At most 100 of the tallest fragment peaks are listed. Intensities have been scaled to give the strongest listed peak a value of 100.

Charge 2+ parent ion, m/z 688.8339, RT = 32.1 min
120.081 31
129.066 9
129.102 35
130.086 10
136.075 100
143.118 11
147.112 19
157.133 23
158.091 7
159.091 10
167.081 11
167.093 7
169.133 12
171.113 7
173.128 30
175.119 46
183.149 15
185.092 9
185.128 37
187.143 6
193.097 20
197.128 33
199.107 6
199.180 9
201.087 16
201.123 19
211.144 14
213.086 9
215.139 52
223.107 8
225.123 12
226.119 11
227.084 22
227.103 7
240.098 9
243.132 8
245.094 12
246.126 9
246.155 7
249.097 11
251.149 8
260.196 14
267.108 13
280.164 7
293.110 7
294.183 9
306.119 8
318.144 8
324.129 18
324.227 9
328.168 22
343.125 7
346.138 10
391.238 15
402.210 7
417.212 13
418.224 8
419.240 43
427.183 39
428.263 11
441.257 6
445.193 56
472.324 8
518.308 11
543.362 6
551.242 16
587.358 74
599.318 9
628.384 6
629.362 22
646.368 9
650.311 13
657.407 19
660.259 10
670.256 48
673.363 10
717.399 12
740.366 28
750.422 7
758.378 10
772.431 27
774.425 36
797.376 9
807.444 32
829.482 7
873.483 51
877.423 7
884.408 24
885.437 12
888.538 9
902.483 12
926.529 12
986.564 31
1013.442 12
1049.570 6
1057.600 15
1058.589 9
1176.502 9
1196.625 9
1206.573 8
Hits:
  [-17.0265]-QYAEQGAQVPFR [0.99]
Chemical formula: C62H89N17O19
Monoisotopic mass: 1375.6521 Da
Matched intensity: 20%
Protein match: Retinoic acid-induced protein 1 (RAI1, Q7Z5J4)
Location: 156-167
Residues the ladder does not order: Q1-A3, P10-F11
Fragment matches: 175.119 -> y1; 419.240 -> y3; 518.308 -> y4; 646.368 -> y5; 717.399 -> y6; 774.425 -> y7; 902.483 -> y8; 346.138 -> b3; 660.259 -> b6; 158.091 -> y1-17; 402.210 -> y3-17; 318.144 -> a3; 120.081 -> immonium F; 136.075 -> immonium Y

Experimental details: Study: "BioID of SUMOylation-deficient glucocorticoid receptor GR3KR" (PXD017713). Material from Homo sapiens was analysed. Recorded for this sample: strain: Flp-In 293 T-REx; material: cells; genotype: BirA*-GR3KR SUMOylation-deficient glucocorticoid receptor (K277,293,703R), tetracycline-inducible; treatment: dexamethasone; time: 6 h; extract: Strep-Tactin biotin pull-down. enzyme=trypsin. Tandem mass spectra were obtained on LTQ Orbitrap Elite by means of HCD fragmentation.